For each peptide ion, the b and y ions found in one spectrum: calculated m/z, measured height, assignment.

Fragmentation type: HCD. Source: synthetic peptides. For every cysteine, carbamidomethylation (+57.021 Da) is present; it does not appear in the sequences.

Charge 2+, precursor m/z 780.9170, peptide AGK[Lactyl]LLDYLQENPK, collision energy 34
129.066   4 "b2"
147.113   7 "y1"
244.166   16 "y2"
329.182   100 "b3"
358.208   13 "y3"
442.266   13 "b4"
487.251   17 "y4"
555.350   3 "b5"
615.310   11 "y5"
728.394   13 "y6"
833.440   2 "b7"
891.457   20 "y7"
1006.484   38 "y8"
1119.568   44 "y9"
1232.652   23 "y10"

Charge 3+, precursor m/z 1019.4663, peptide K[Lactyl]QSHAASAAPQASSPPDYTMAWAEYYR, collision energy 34
175.119   19 "y1"
329.182   7 "b2"
338.182   5 "y2"
427.212   4 "b8(2+)"
462.730   5 "b9(2+)"
501.246   9 "y3"
511.257   5 "b10(2+)"
553.273   5 "b4"
575.286   3 "b11(2+)"
610.805   4 "b12(2+)"
624.310   9 "b5"
630.288   7 "y4"
695.347   17 "b6"
701.325   18 "y5"
782.379   8 "b7"
831.867   73 "y13(2+)"
853.416   24 "b8"
887.405   18 "y6"
924.453   100 "b9"
958.442   19 "y7"
1089.482   13 "y8"
1149.565   9 "b11"
1190.530   19 "y9"
1220.602   3 "b12"
1307.634   3 "b13"
1353.593   19 "y10"
1394.666   7 "b14"
1468.620   10 "y11"
1565.673   34 "y12"
1662.726   48 "y13"

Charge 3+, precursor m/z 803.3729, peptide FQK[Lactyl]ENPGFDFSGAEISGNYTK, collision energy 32
147.113   28 "y1"
248.160   28 "y2"
335.164   6 "y6(2+)"
360.172   12 "b5(2+)"
408.698   2 "b6(2+)"
411.224   19 "y3"
437.209   27 "b7(2+)"
476.250   54 "b3"
525.267   13 "y4"
568.256   6 "b9(2+)"
582.288   48 "y5"
605.293   26 "b4"
637.307   2 "y12(2+)"
669.320   100 "y6"
719.336   69 "b5"
749.336   4 "b13(2+)"
768.354   7 "y14(2+)"
782.404   51 "y7"
816.389   2 "b6"
845.391   14 "y16(2+)"
873.410   46 "b7"
911.447   31 "y8"
982.484   14 "y9"
1020.479   17 "b8"
1039.505   58 "y10"
1126.537   46 "y11"
1135.505   28 "b9"
1273.606   10 "y12"
1388.633   6 "y13"
1426.627   2 "b12"
1497.664   1 "b13"
1592.723   1 "y15"

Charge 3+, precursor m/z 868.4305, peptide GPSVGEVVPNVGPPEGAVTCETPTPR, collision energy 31
155.081   41 "b2"
175.119   68 "y1"
242.114   14 "b3"
341.182   5 "b4"
398.203   10 "b5"
470.272   57 "y4"
527.246   9 "b6"
571.320   18 "y5"
626.314   25 "b7"
700.362   9 "y6"
707.835   16 "y13(2+)"
725.383   38 "b8"
756.362   100 "y14(2+)"
784.872   23 "y15(2+)"
822.436   6 "b9"
860.393   43 "y7"
891.428   3 "y17(2+)"
936.479   17 "b10"
939.954   21 "y18(2+)"
961.441   41 "y8"
1035.547   8 "b11"
1060.509   11 "y9"
1092.568   27 "b12"
1131.546   4 "y10"
1188.568   23 "y11"
1317.610   10 "y12"
1414.663   28 "y13"
1415.717   3 "b15"
1511.716   12 "y14"
1543.775   3 "b17"
1568.737   18 "y15"

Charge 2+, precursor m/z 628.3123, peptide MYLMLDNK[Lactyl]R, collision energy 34
175.119   23 "y1"
295.111   69 "b2"
375.235   7 "y2"
408.195   31 "b3"
424.718   1 "y6(2+)"
489.278   37 "y3"
539.236   1 "b4"
604.305   40 "y4"
717.389   75 "y5"
848.429   100 "y6"
961.514   86 "y7"
1124.577   20 "y8"